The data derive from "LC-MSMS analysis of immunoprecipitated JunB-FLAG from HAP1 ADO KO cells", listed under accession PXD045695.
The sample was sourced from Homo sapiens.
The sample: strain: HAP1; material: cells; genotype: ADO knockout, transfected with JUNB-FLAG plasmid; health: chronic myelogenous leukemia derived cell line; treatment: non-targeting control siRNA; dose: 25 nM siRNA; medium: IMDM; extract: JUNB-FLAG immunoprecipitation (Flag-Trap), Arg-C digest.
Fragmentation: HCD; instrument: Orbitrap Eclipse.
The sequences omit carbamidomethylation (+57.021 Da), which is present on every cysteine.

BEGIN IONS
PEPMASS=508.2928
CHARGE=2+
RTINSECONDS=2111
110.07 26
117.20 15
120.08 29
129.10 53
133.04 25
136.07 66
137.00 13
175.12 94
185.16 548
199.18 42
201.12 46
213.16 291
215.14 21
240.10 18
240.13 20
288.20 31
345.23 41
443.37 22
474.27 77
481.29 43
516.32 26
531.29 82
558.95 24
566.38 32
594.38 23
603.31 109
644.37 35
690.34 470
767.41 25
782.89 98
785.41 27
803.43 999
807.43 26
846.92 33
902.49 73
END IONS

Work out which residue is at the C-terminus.
R, arginine.

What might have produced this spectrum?
LVLSEEAVR (99%)

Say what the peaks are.
175.12 is y1, 185.16 is a2, 201.12 is int LS, 213.16 is b2, 345.23 is y3, 474.27 is y4, 603.31 is y5, 690.34 is y6, 785.41 is y7-H2O, 803.43 is y7, 902.49 is y8

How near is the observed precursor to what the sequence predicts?
The calculated m/z is 508.2928, so the error is +0.1 ppm.

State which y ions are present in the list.
y1, y3, y4, y5, y6, y7 and y8.

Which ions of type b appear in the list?
b2.